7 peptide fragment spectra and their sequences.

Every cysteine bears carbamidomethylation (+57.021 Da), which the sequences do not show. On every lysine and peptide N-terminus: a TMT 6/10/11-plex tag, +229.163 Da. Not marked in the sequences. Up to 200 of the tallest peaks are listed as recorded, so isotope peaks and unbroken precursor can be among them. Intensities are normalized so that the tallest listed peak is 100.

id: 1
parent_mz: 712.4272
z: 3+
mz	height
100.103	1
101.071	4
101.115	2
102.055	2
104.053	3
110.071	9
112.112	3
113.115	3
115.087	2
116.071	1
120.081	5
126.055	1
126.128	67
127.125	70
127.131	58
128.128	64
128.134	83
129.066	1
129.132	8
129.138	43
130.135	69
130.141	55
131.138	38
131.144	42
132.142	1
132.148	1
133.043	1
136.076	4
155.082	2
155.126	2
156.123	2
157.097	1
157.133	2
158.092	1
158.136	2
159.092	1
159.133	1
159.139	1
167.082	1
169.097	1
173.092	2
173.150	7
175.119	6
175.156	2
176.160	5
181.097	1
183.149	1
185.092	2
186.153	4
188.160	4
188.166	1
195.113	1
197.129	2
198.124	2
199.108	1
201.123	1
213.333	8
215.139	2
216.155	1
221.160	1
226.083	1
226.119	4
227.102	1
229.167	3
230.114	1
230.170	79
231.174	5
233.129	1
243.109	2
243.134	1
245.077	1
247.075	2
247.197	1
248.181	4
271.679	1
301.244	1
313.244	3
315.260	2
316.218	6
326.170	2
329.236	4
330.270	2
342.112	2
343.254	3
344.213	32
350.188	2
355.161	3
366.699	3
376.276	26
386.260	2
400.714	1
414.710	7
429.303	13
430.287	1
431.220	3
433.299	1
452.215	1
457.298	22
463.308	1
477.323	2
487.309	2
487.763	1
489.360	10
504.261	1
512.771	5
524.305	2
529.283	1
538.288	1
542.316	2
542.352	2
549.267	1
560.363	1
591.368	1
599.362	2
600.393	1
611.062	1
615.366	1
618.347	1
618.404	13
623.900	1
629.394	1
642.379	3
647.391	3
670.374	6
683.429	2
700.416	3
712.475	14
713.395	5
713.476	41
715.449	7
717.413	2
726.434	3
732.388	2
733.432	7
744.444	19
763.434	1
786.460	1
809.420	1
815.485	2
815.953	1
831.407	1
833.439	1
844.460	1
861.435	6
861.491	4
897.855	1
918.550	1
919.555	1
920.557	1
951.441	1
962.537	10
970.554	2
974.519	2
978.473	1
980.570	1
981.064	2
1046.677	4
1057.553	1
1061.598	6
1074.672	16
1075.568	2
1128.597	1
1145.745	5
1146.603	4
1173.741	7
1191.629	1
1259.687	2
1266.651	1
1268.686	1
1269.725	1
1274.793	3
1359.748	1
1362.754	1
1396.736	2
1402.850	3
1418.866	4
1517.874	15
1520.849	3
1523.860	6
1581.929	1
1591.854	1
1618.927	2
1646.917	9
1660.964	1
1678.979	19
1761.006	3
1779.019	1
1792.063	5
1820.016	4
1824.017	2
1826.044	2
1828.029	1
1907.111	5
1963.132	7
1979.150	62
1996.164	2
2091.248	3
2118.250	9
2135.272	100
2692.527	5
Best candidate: NLPYKVTQDELK
Confidence in the match: 99%
Modified residues: only the fixed ones; Chemical formula: C89[13C]12H166N19[15N]3O27; Matched intensity: 69%; Bond coverage: 11 of 11; Order not fixed by the main ion series: none
Peak annotations:
101.071: Q immonium
102.055: E immonium
126.128: reporter ion
127.125: reporter ion
127.131: reporter ion
128.128: reporter ion
128.134: reporter ion
129.132: reporter ion
129.138: reporter ion
130.135: reporter ion
130.141: reporter ion
131.138: reporter ion
131.144: reporter ion
132.142: reporter ion iso1
132.148: reporter ion iso1
136.076: Y immonium
230.170: cleaved tag
231.174: cleaved tag iso1
316.218: a_1
344.213: b_1
376.276: y_1
429.303: a_2
457.298: b_2
489.360: y_2
600.393: y_3-H2O
618.404: y_3
717.413: b_4
733.432: y_4
844.460: y_5-NH3
861.491: y_5
962.537: y_6
1046.677: a_5
1061.598: y_7
1074.672: b_5
1145.745: a_6
1173.741: b_6
1274.793: b_7
1402.850: b_8
1418.866: y_8
1517.874: b_9
1581.929: y_9
1618.927: a_10
1646.917: b_10
1660.964: y_10-H2O
1678.979: y_10
1792.063: y_11
2135.272: p

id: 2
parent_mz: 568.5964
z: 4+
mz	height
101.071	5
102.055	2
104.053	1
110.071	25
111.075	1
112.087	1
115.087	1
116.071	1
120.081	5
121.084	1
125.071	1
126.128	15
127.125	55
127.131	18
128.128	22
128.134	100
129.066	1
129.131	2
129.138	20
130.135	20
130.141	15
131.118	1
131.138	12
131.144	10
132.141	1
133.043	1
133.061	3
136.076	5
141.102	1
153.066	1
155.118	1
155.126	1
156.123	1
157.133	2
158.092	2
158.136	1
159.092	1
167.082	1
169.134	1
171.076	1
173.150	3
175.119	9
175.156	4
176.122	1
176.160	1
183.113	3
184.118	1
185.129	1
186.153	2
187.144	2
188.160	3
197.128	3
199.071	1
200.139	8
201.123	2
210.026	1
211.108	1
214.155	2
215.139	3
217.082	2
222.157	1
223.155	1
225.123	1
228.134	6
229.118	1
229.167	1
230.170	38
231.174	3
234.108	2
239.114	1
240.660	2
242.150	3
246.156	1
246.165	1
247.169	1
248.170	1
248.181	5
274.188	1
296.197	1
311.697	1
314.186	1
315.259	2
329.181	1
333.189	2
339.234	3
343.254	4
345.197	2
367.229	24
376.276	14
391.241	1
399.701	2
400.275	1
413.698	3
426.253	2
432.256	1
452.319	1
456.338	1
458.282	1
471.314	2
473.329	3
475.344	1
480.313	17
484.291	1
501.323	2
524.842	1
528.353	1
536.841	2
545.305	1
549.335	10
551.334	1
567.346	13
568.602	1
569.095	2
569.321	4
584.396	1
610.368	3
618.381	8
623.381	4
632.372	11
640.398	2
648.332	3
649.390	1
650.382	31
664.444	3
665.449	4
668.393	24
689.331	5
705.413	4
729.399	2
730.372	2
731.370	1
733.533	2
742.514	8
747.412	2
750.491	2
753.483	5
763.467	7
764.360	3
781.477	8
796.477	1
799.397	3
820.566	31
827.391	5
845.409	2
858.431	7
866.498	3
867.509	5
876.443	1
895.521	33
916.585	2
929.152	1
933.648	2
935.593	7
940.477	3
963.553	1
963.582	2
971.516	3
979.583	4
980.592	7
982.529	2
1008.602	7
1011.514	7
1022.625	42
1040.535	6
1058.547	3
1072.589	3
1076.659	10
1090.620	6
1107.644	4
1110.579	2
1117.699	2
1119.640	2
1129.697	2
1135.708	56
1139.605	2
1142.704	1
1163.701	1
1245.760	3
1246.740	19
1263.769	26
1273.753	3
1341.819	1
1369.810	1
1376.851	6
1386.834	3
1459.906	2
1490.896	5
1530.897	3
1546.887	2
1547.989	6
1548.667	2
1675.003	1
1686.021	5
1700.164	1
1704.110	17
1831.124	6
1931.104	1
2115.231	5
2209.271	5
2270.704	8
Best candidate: HISTLNIQLSDSKK
Confidence in the match: 99%
Modified residues: only the fixed ones; Chemical formula: C92[13C]12H178N23[15N]3O29; Matched intensity: 68%; Bond coverage: 12 of 13; Order not fixed by the main ion series: S3-T4
Peak annotations:
101.071: Q immonium
110.071: H immonium
111.075: H immonium iso1
126.128: reporter ion
127.125: reporter ion
127.131: reporter ion
128.128: reporter ion
128.134: reporter ion
129.131: reporter ion
129.138: reporter ion
130.135: reporter ion
130.141: reporter ion
131.138: reporter ion
131.144: reporter ion
132.141: reporter ion iso1
183.113: internal IS-H2O
187.144: internal TL-CO
197.128: internal TL-H2O
200.139: internal LN-CO
201.123: internal IS
214.155: internal IQ-CO
215.139: internal TL
228.134: internal LN
230.170: cleaved tag
231.174: cleaved tag iso1
240.660: b_2++
242.150: internal IQ
329.181: internal TLN
339.234: a_1
367.229: b_1
376.276: y_1
391.241: b_5++
452.319: a_2
480.313: b_2
549.335: b_3-H2O
623.381: y_7-H2O++
640.398: a_4
650.382: b_4-H2O
668.393: b_4
733.533: y_2
753.483: a_5
763.467: b_5-H2O
781.477: b_5
820.566: y_3
895.521: b_6
935.593: y_4
1008.602: b_7
1022.625: y_5
1117.699: y_6-H2O
1119.640: b_8-NH3
1135.708: y_6
1245.760: y_7-H2O
1246.740: y_7-NH3
1263.769: y_7
1376.851: y_8
1490.896: y_9

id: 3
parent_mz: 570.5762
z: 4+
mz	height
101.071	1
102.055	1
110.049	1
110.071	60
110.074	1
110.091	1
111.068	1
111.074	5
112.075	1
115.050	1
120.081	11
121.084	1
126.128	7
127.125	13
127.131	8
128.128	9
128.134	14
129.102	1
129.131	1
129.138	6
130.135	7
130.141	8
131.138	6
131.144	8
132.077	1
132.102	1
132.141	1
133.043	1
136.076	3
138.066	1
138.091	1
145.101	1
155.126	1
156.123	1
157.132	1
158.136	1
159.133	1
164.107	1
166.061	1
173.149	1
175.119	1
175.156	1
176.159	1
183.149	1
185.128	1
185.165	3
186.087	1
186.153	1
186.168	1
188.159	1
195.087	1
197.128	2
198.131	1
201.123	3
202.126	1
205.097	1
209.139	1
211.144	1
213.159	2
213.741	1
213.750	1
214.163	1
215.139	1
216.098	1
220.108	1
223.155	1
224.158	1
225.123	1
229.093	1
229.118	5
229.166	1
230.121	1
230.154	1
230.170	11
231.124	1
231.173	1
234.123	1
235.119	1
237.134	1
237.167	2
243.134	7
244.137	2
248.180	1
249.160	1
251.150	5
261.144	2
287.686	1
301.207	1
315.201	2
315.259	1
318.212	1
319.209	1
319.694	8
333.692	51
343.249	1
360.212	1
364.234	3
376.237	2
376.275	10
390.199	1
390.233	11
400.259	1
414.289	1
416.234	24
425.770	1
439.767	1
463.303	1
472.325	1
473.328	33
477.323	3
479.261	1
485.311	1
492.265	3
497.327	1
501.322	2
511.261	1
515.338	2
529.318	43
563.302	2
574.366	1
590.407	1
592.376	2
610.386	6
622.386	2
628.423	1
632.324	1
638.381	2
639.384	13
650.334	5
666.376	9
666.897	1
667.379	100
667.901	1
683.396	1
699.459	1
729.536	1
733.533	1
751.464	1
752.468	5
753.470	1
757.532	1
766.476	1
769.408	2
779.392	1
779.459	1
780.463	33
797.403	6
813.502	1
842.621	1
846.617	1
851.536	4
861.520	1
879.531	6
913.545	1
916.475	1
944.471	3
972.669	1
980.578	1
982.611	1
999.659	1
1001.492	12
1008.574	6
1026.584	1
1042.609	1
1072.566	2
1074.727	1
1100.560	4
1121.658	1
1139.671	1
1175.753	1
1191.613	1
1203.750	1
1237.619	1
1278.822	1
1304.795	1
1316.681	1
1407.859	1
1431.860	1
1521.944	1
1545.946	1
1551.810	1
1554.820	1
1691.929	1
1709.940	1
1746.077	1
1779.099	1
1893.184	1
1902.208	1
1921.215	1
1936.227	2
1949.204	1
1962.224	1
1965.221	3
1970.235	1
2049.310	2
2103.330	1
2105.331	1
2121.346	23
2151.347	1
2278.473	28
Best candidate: AITIANQTNCPLYITK
Confidence in the match: 90%
Modified residues: only the fixed ones; Chemical formula: C96[13C]8H173N23[15N]2O29S; Matched intensity: 16%; Bond coverage: 11 of 15; Order not fixed by the main ion series: Q7-T8, N9-C10, P11-Y13
Peak annotations:
101.071: Q immonium
126.128: reporter ion
127.125: reporter ion
127.131: reporter ion
128.128: reporter ion
128.134: reporter ion
129.131: reporter ion
129.138: reporter ion
130.135: reporter ion
130.141: reporter ion
131.138: reporter ion
131.144: reporter ion
133.043: C(cam) immonium
136.076: Y immonium
230.170: cleaved tag
231.173: cleaved tag iso1
301.207: b_1
376.275: y_1
414.289: b_2
477.323: y_2
497.327: b_3-H2O
515.338: b_3
590.407: y_3
628.423: b_4
699.459: b_5
813.502: b_6
1042.609: b_8
1316.681: b_10

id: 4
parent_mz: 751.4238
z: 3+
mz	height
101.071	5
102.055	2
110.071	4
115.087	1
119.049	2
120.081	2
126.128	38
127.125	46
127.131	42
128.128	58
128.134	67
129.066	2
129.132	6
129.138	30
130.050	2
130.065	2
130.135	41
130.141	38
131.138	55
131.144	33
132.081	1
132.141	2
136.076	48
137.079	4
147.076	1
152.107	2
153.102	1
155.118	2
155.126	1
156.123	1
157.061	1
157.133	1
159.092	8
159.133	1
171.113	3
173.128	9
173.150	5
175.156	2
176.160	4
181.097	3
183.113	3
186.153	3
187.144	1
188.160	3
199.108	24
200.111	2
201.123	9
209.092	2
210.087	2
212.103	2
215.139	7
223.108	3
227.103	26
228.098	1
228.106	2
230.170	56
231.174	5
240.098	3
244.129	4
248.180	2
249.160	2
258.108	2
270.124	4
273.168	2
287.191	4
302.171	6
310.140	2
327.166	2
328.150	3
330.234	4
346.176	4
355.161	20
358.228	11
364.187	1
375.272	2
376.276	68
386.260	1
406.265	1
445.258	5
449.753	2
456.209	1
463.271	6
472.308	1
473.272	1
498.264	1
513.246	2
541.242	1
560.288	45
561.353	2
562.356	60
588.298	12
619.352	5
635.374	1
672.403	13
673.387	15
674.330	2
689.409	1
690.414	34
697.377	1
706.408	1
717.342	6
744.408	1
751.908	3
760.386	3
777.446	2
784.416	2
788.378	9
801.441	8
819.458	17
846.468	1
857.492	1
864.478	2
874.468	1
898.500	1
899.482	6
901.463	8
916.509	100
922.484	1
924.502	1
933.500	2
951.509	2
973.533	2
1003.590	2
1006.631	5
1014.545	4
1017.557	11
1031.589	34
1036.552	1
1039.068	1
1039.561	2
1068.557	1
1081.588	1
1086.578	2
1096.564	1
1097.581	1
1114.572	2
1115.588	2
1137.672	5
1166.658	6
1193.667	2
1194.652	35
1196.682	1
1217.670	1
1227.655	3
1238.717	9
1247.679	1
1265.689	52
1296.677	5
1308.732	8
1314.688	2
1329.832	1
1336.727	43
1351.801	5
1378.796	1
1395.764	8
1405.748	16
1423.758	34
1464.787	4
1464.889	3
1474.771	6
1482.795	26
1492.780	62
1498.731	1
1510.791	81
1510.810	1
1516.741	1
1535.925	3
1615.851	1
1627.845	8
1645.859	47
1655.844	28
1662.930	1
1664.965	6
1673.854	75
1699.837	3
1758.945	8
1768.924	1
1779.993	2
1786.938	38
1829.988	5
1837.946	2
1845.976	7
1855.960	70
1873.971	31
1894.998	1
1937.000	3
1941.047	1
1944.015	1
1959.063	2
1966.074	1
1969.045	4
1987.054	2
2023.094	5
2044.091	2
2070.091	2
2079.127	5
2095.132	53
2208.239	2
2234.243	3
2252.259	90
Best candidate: GWDEALLTMSKGEK
Confidence in the match: 90%
Modified residues: only the fixed ones; Chemical formula: C92[13C]12H169N20[15N]3O29S; Matched intensity: 34%; Bond coverage: 11 of 13; Order not fixed by the main ion series: S10-G12
Peak annotations:
102.055: E immonium
126.128: reporter ion
127.125: reporter ion
127.131: reporter ion
128.128: reporter ion
128.134: reporter ion
129.132: reporter ion
129.138: reporter ion
130.135: reporter ion
130.141: reporter ion
131.138: reporter ion
131.144: reporter ion
132.141: reporter ion iso1
159.092: W immonium
230.170: cleaved tag
231.174: cleaved tag iso1
287.191: b_1
376.276: y_1
473.272: b_2
588.298: b_3
717.342: b_4
760.386: a_5
788.378: b_5
874.468: b_12++
901.463: b_6
1006.631: y_5
1014.545: b_7
1097.581: b_8-H2O
1137.672: y_6
1238.717: y_7
1351.801: y_8
1464.889: y_9
1535.925: y_10
1664.965: y_11
1779.993: y_12
1966.074: y_13
2252.259: p

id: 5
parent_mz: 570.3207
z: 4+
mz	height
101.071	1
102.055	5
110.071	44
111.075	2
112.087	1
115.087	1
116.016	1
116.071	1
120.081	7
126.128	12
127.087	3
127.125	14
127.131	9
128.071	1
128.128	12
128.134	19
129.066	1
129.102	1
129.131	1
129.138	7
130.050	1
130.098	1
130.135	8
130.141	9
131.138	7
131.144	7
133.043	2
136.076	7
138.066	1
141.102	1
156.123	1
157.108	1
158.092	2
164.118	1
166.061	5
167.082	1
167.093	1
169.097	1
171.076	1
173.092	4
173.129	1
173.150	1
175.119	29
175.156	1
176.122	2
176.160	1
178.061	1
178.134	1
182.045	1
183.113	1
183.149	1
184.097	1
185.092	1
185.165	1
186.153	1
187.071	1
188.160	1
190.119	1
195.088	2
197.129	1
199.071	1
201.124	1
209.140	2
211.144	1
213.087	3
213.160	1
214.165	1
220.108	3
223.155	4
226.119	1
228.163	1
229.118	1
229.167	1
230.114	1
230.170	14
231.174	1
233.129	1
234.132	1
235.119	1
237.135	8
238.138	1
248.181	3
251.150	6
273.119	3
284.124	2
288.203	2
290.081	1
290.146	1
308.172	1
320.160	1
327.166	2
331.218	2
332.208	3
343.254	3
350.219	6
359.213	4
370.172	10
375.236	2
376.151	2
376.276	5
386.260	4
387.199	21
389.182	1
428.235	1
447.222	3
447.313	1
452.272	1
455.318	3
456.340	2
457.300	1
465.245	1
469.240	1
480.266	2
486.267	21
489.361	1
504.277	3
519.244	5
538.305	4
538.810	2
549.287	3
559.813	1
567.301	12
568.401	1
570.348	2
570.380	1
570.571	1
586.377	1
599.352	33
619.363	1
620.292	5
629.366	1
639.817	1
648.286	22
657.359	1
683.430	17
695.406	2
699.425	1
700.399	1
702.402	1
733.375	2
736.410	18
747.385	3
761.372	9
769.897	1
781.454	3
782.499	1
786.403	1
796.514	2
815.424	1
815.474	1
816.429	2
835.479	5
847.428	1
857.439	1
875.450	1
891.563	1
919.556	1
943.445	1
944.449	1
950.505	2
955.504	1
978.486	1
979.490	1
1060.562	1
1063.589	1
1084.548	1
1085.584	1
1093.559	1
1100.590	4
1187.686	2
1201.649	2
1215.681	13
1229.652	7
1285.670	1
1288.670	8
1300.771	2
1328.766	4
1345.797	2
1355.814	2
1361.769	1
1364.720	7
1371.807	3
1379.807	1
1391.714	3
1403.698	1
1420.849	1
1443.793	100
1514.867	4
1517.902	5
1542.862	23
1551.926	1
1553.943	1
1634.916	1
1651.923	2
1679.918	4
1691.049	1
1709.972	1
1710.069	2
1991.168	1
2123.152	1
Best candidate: ECELPKIDVHLVPDR
Confidence in the match: 99%
Modified residues: only the fixed ones; Chemical formula: C95[13C]8H170N24[15N]2O29S; Matched intensity: 74%; Bond coverage: 14 of 14; Order not fixed by the main ion series: none
Peak annotations:
102.055: E immonium
110.071: H immonium
111.075: H immonium iso1
112.087: R-NH3 immonium
126.128: reporter ion
127.125: reporter ion
127.131: reporter ion
128.128: reporter ion
128.134: reporter ion
129.131: reporter ion
129.138: reporter ion
130.135: reporter ion
130.141: reporter ion
131.138: reporter ion
131.144: reporter ion
133.043: C(cam) immonium
157.108: y_1-H2O
158.092: y_1-NH3
175.119: y_1
176.122: y_1 iso1
183.149: internal LP-CO
185.092: internal PD-CO
185.165: internal LV-CO
197.129: internal VP
201.124: internal ID-CO
209.140: internal VH-CO
211.144: internal LP
213.087: internal PD
213.160: internal LV
223.155: internal HL-CO
229.118: internal ID
230.170: cleaved tag
231.174: cleaved tag iso1
237.135: internal VH
238.138: internal VH iso1
251.150: internal HL
273.119: y_2-NH3
290.081: internal CE
290.146: y_2
331.218: a_1
350.219: internal VHL
359.213: b_1
370.172: y_3-NH3
387.199: y_3
455.318: internal PK
465.245: internal IDVH
469.240: y_4-NH3
486.267: y_4
519.244: b_2
568.401: internal LPK
586.377: internal KID
599.352: y_5
620.292: a_3
648.286: b_3
683.430: internal PKID
733.375: a_4
736.410: y_6
761.372: b_4
782.499: internal PKIDV
835.479: y_7
919.556: internal PKIDVH
950.505: y_8
1063.589: y_9
1187.686: a_6
1215.681: b_6
1300.771: a_7
1328.766: b_7
1420.849: y_10
1443.793: b_8
1514.867: a_9
1517.902: y_11
1542.862: b_9
1651.923: a_10
1679.918: b_10

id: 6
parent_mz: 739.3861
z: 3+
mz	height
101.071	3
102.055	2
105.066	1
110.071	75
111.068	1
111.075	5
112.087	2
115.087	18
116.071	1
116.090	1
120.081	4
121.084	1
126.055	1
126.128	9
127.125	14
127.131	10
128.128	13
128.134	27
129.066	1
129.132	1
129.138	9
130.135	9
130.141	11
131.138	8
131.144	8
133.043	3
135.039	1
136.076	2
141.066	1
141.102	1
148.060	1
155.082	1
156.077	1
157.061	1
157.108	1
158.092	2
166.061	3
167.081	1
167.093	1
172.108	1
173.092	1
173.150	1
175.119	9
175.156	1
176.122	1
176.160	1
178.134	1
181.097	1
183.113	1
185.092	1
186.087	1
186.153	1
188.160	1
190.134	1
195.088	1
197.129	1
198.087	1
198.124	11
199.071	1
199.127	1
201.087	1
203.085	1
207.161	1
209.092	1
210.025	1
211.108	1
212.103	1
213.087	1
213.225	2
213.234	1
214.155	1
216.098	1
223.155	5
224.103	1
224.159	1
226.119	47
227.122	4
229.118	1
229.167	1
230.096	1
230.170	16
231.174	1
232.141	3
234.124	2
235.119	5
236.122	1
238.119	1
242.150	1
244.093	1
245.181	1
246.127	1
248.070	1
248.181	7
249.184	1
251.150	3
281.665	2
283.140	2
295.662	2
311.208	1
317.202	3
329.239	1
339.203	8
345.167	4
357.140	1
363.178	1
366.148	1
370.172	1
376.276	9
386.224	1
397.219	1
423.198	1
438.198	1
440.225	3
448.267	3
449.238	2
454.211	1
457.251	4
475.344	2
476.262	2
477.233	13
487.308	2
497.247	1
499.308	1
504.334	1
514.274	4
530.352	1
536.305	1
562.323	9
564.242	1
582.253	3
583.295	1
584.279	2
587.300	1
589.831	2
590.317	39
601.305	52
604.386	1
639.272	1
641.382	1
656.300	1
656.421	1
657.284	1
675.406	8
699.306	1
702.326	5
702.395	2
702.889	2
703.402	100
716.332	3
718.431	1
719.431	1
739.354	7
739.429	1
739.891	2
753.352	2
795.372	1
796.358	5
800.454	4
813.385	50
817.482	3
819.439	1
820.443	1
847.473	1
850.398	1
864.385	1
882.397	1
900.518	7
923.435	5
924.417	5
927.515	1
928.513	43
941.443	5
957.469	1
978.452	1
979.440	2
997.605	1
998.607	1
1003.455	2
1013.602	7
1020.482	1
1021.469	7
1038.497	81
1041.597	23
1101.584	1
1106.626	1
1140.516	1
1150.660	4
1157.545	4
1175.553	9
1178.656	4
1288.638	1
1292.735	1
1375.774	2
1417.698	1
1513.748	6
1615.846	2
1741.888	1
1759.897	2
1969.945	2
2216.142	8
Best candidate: SCLLPQLHPQPDSGPQGR
Confidence in the match: 99%
Modified residues: only the fixed ones; Chemical formula: C92[13C]4H155N28[15N]O29S; Matched intensity: 85%; Bond coverage: 16 of 17; Order not fixed by the main ion series: P15-Q16
Peak annotations:
101.071: Q immonium
110.071: H immonium
111.075: H immonium iso1
112.087: R-NH3 immonium
126.128: reporter ion
127.125: reporter ion
127.131: reporter ion
128.128: reporter ion
128.134: reporter ion
129.132: reporter ion
129.138: reporter ion
130.135: reporter ion
130.141: reporter ion
131.138: reporter ion
131.144: reporter ion
133.043: C(cam) immonium
155.082: internal GP
157.108: y_1-H2O
158.092: y_1-NH3
175.119: y_1
176.122: y_1 iso1
185.092: internal PD-CO
186.087: internal QG
198.124: internal PQ-CO
199.127: internal PQ-CO iso1
213.087: internal PD
214.155: internal QL-CO
223.155: internal LH-CO
224.159: internal LH-CO iso1
226.119: internal PQ
227.122: internal PQ iso1
230.170: cleaved tag
231.174: cleaved tag iso1
232.141: y_2
235.119: internal HP
236.122: internal HP iso1
242.150: internal QL
251.150: internal LH
283.140: internal GPQ
317.202: b_1
339.203: internal LPQ
357.140: internal PDSG
363.178: internal HPQ
370.172: internal SGPQ
438.198: internal PQPD
440.225: y_4-NH3
449.238: a_2
457.251: y_4
476.262: internal PQLH
477.233: b_2
497.247: y_5-NH3
514.274: y_5
562.323: a_3
582.253: internal PQPDSG
583.295: y_6-H2O
584.279: y_6-NH3
589.831: b_8++
590.317: b_3
601.305: y_6
675.406: a_4
699.306: y_7-NH3
703.402: b_4
716.332: y_7
795.372: y_8-H2O
796.358: y_8-NH3
800.454: b_5
813.385: y_8
900.518: a_6
923.435: y_9-H2O
924.417: y_9-NH3
928.513: b_6
941.443: y_9
1013.602: a_7
1020.482: y_10-H2O
1021.469: y_10-NH3
1038.497: y_10
1041.597: b_7
1150.660: a_8
1157.545: y_11-H2O
1175.553: y_11
1178.656: b_8
1288.638: y_12
1513.748: y_14
1615.846: b_12
1741.888: b_14-H2O
1759.897: b_14
2216.142: p

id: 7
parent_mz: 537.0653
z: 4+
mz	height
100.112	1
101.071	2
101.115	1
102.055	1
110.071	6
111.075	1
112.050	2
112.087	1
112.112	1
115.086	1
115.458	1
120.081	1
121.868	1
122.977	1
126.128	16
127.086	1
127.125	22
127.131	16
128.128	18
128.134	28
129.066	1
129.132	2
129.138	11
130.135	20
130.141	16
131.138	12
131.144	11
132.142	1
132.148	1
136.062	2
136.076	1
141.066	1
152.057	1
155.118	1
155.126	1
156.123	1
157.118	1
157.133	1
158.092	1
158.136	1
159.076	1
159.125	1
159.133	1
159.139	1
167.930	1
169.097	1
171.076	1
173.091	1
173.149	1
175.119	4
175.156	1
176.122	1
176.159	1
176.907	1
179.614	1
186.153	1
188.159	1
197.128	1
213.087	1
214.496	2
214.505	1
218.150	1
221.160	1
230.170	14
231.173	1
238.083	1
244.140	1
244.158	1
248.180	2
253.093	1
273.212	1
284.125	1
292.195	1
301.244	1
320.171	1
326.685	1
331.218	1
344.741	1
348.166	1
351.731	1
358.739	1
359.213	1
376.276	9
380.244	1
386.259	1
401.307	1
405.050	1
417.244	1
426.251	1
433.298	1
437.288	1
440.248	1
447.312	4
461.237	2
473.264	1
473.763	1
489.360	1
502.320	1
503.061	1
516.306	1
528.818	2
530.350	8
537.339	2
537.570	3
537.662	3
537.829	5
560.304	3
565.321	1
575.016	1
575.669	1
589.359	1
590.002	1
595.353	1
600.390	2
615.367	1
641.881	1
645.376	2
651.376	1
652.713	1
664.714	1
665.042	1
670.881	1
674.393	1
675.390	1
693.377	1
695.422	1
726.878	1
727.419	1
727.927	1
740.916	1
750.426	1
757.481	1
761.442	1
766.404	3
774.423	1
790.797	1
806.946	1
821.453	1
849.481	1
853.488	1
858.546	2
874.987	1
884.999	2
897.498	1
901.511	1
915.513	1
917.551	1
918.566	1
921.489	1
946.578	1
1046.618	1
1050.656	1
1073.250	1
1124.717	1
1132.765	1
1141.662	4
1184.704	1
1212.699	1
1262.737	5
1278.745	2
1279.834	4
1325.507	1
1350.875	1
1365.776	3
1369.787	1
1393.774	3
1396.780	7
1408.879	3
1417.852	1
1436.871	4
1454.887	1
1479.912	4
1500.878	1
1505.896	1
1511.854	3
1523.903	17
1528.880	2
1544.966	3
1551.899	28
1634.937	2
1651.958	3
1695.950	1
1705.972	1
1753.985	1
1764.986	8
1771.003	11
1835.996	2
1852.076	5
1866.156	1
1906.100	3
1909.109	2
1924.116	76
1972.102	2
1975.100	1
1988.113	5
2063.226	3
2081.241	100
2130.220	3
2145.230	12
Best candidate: EKSKFEDM[Oxidation]AK
Confidence in the match: 90%
Modified residues: oxidation on M8; Chemical formula: C84[13C]16H165N17[15N]4O27S; Matched intensity: 43%; Bond coverage: 6 of 9; Order not fixed by the main ion series: S3-E6
Peak annotations:
102.055: E immonium
120.081: F immonium
126.128: reporter ion
127.125: reporter ion
127.131: reporter ion
128.128: reporter ion
128.134: reporter ion
129.132: reporter ion
129.138: reporter ion
130.135: reporter ion
130.141: reporter ion
131.138: reporter ion
131.144: reporter ion
132.142: reporter ion iso1
132.148: reporter ion iso1
230.170: cleaved tag
231.173: cleaved tag iso1
331.218: a_1
358.739: b_2++
359.213: b_1
376.276: y_1
447.312: y_2
530.350: y_3-CH4SO
645.376: y_4-CH4SO
774.423: y_5-CH4SO
921.489: y_6-CH4SO
1278.745: y_7-CH4SO
1365.776: y_8-CH4SO
1408.879: a_6
1436.871: b_6
1523.903: a_7
1551.899: b_7
1634.937: b_8-CH4SO
1705.972: b_9-CH4SO
2145.230: p

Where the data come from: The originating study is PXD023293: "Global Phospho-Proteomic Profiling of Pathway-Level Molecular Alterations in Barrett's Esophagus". Source species: Homo sapiens. Protease for the digest: trypsin. Instrument of acquisition: Q Exactive HF-X. Multiply charged fragments may be listed at their singly charged m/z, since the data were charge-deconvoluted.